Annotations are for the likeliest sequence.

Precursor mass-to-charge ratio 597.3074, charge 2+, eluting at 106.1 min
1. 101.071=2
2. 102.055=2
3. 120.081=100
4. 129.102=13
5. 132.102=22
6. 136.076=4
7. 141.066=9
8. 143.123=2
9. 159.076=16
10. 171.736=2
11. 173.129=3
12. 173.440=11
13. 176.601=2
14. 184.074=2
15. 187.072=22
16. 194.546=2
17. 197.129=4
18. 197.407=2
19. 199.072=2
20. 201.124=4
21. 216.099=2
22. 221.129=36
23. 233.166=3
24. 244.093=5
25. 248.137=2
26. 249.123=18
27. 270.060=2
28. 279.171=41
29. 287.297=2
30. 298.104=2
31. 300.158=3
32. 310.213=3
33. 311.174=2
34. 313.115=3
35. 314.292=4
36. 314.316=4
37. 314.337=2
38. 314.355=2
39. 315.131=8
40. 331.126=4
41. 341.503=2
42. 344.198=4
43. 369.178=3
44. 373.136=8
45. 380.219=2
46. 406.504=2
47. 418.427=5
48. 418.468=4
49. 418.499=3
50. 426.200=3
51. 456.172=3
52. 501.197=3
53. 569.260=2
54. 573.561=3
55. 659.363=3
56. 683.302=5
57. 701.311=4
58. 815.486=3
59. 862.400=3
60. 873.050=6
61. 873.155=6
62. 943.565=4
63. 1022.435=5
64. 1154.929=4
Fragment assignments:
132.10  y1 +I
279.17  y2 +F
380.22  y3 +T
187.07  b2 +GE
373.14  b4 +AD
501.20  b5 +Q
701.31  b7 +SL
683.30  b7-H2O
159.08  a2
173.13  internal SL-CO
201.12  internal SL
216.10  internal QS
221.13  internal TF-CO
244.09  internal DQ
249.12  internal TF
313.12  internal DQS-H2O
315.13  internal ADQ
331.13  internal DQS
101.07  imm(Q)
102.06  imm(E)
120.08  imm(F)
Likeliest peptide: GEADQSLLTFI (99%)
PTMs: none
Share of listed intensity explained: 67%
Taxon: Homo sapiens
Observed mass: 1192.600 Da
Residues the ladder does not order: G1-E2, A3-D4, S6-L7

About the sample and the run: Species of origin: Homo sapiens. Data were acquired on peptides that had not been treated with a protease. Measurements were performed with Orbitrap Fusion as the instrument.